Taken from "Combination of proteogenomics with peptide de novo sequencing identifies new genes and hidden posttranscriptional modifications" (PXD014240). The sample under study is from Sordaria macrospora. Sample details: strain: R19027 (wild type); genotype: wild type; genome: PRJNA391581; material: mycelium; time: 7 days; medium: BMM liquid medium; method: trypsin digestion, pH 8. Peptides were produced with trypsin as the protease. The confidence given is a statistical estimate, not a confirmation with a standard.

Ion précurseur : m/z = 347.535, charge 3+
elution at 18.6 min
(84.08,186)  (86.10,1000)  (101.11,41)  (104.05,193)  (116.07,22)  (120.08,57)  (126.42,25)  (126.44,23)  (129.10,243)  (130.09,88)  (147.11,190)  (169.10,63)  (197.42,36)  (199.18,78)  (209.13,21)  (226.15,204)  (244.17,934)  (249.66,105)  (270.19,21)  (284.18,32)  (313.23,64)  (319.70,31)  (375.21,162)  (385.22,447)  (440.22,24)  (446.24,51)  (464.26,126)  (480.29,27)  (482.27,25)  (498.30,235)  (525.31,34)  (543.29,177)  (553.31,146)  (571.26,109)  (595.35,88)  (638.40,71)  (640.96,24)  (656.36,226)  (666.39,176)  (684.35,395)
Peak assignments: {"immonium K-NH3": 84.08, "immonium L/I": 86.10, "immonium K": 101.11, "immonium M": 104.05, "y1-H2O": 129.10, "y1-NH3": 130.09, "y1": 147.11, "int PA": 169.10, "a2": 199.18, "y2-H2O": 226.15, "y2": 244.17, "b4²⁺": 249.66, "int LR": 270.19, "y3": 375.21, "int LRD": 385.22, "int RDPA": 440.22, "y4": 446.24, "y8²⁺": 464.26, "b4-H2O": 480.29, "int LRDP": 482.27, "b4": 498.30, "y5": 543.29, "b5": 595.35, "a6": 638.40, "b6": 666.39}
Sequences that fit: {"LLRDPAMPK": "firm"}
Mods: none
Calculated mass: 1039.5848 Da
Backbone bonds with an ion: 6 of 8
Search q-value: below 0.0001
Source protein: Uncharacterized protein (SMACR_02786, A0A8S9A0Z6)
Residues: 274-282